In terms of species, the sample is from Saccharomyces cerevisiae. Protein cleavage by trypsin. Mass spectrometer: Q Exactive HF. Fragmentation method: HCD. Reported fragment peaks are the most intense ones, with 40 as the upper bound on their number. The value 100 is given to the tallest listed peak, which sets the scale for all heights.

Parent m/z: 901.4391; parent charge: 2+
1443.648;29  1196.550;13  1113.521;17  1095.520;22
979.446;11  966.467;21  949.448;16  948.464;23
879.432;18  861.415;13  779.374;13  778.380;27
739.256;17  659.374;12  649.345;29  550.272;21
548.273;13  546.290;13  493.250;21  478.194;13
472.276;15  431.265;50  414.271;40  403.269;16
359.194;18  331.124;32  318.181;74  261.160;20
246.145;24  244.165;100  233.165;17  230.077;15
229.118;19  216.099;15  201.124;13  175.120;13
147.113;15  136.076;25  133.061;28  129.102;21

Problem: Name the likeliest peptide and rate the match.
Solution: VANAHGVETSFTNDLLN - 99%

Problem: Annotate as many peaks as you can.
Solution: y1 at 133.061 | y2-NH3 at 229.118 | y2 at 246.145 | int(TND) at 331.124 | int(FTND) at 478.194 | b5 at 493.250 | b6 at 550.272 | b7 at 649.345 | b8 at 778.380 | b9-H2O at 861.415 | b9 at 879.432 | b10 at 966.467 | b11-H2O at 1095.520 | b11 at 1113.521 | b14 at 1443.648

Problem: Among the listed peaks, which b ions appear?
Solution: b5, b6, b7, b8, b9, b10, b11 and b14.

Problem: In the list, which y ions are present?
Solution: y1 and y2.